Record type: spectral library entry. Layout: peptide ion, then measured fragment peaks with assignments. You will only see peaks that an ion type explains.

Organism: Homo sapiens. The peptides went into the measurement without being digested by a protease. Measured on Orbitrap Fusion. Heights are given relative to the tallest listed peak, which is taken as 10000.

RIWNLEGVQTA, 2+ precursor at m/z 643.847
[90.054, 111] = y1 | [101.071, 489] = imm(Q) | [102.055, 177] = imm(E)
[112.086, 133] = imm(R-NH3) | [129.102, 344] = internal GV-CO | [157.097, 129] = internal GV
[173.092, 252] = y2-H2O | [191.103, 1509] = y2 | [212.103, 275] = internal QT-H2O
[228.134, 161] = internal NL | [230.113, 185] = internal QT | [253.166, 181] = b2-NH3
[270.193, 209] = b2 | [285.156, 179] = internal GVQ | [301.151, 696] = y3-H2O
[319.161, 850] = y3 | [435.235, 191] = b7^2 | [456.272, 311] = b3
[475.250, 188] = y5 | [540.287, 122] = b9-NH3^2 | [553.289, 408] = b4-NH3
[570.315, 1167] = b4 | [590.814, 200] = b10-NH3^2 | [604.292, 161] = y6
[655.404, 1021] = a5 | [666.372, 148] = b5-NH3 | [683.399, 1541] = b5
[784.445, 837] = a6 | [795.418, 175] = b6-NH3 | [812.441, 3225] = b6
[841.467, 1047] = a7 | [851.459, 153] = b7-H2O | [852.437, 436] = b7-NH3
[869.462, 5190] = b7 | [940.536, 3904] = a8 | [950.516, 113] = b8-H2O
[968.529, 7720] = b8 | [1068.594, 1235] = a9 | [1096.588, 7217] = b9
[1179.617, 695] = b10-H2O | [1197.638, 5151] = b10 | [1286.684, 10000] = parent
Confidence in the match: almost certain

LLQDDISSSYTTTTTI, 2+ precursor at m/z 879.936
[101.071, 346] = imm(Q) | [132.101, 370] = y1 | [136.076, 652] = imm(Y)
[185.092, 1012] = internal TT-H2O | [199.180, 1218] = a2 | [203.102, 538] = internal TT
[215.139, 765] = y2-H2O | [227.175, 389] = b2 | [233.149, 2150] = y2
[242.150, 598] = internal LQ | [244.092, 464] = internal QD | [344.146, 420] = internal DDI
[357.175, 439] = internal LQD | [359.119, 710] = internal QDD | [472.205, 921] = internal LQDD
[585.289, 918] = b5 | [637.339, 1224] = y6 | [698.372, 3621] = b6
[785.404, 1272] = b7 | [800.403, 570] = y7 | [872.433, 915] = b8
[887.435, 1486] = y8 | [959.460, 913] = b9 | [974.471, 1074] = y9
[1061.499, 2308] = y10 | [1104.523, 695] = b10-H2O | [1324.614, 647] = b12
[1425.676, 863] = b13 | [1508.703, 725] = b14-H2O | [1609.758, 10000] = b15-H2O
Confidence in the match: almost certain

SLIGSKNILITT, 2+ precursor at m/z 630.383
[102.055, 124] = y1-H2O | [120.066, 549] = y1 | [171.113, 447] = internal IG
[173.129, 1317] = a2 | [187.144, 402] = internal IT-CO | [199.181, 293] = internal LI-CO
[200.140, 169] = internal NI-CO | [201.123, 813] = b2 | [203.103, 1054] = y2-H2O
[215.139, 578] = internal IT | [221.113, 3592] = y2 | [227.176, 176] = internal LI
[228.135, 265] = internal NI | [314.208, 235] = b3 | [334.198, 394] = y3
[341.219, 274] = internal NIL | [387.200, 198] = internal GSKN | [393.246, 290] = y7-NH3^2
[447.282, 185] = y4 | [458.260, 127] = b5 | [463.786, 285] = b9^2
[469.314, 215] = internal KNIL | [530.326, 285] = y10^2 | [561.848, 317] = b11-H2O^2
[568.345, 130] = b6-H2O | [586.357, 183] = b6 | [682.390, 278] = b7-H2O
[700.400, 1300] = b7 | [785.489, 279] = a8 | [813.484, 2474] = b8
[889.533, 160] = y8 | [908.555, 251] = b9-H2O | [926.568, 4683] = b9
[946.559, 948] = y9 | [1011.659, 168] = a10 | [1039.651, 10000] = b10
[1059.642, 356] = y10 | [1140.701, 5755] = b11
Confidence in the match: almost certain

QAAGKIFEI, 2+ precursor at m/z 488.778
[84.044, 884] = imm(E-H2O) | [84.080, 963] = imm(K-NH3) | [86.096, 3793] = imm(L/I)
[101.071, 374] = a1 | [120.080, 1987] = imm(F) | [132.101, 2122] = y1
[182.092, 708] = b2-H2O | [183.076, 324] = b2-NH3 | [200.103, 253] = b2
[243.134, 1085] = y2-H2O | [254.114, 361] = b3-NH3 | [257.160, 351] = internal AGK
[261.145, 279] = y2 | [310.151, 292] = b4-H2O | [370.245, 364] = internal AGKI
[408.214, 371] = y3 | [438.246, 433] = b5-H2O | [439.230, 342] = b5-NH3
[552.315, 1336] = b6-NH3 | [698.397, 261] = b7-H2O | [699.385, 1249] = b7-NH3
[706.414, 831] = y6 | [777.444, 1855] = y7 | [827.442, 837] = b8-H2O
[828.425, 3307] = b8-NH3 | [845.456, 1254] = b8 | [976.544, 10000] = parent
Confidence in the match: almost certain

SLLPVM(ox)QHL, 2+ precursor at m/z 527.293
[86.096, 3161] = imm(L/I) | [110.071, 1133] = imm(H) | [132.102, 187] = y1
[173.128, 2886] = a2 | [201.123, 2506] = b2 | [269.161, 608] = y2
[314.208, 1430] = b3 | [344.164, 231] = internal PVM(ox) | [380.193, 181] = y3-NH3
[544.256, 400] = y4 | [609.281, 285] = internal PVM(ox)QH | [643.323, 395] = y5
[676.376, 1405] = y6-CH4SO | [740.375, 10000] = y6 | [853.456, 3970] = y7
[1053.569, 5513] = parent
Confidence in the match: almost certain

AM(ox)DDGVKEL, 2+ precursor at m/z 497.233
[84.080, 687] = imm(K-NH3) | [86.096, 470] = imm(L/I) | [132.101, 370] = y1
[155.081, 194] = b2-CH4SO | [219.080, 328] = b2 | [243.134, 344] = y2-H2O
[389.239, 610] = y3 | [449.134, 101] = b4 | [488.226, 201] = parent-H2O^2
[541.226, 235] = b6-CH4SO | [545.329, 224] = y5 | [605.224, 355] = b6
[660.356, 196] = y6 | [733.318, 142] = b7 | [775.382, 1181] = y7
[798.363, 199] = b8-CH4SO | [862.362, 617] = b8 | [922.420, 282] = y8
[993.455, 10000] = parent
Confidence in the match: almost certain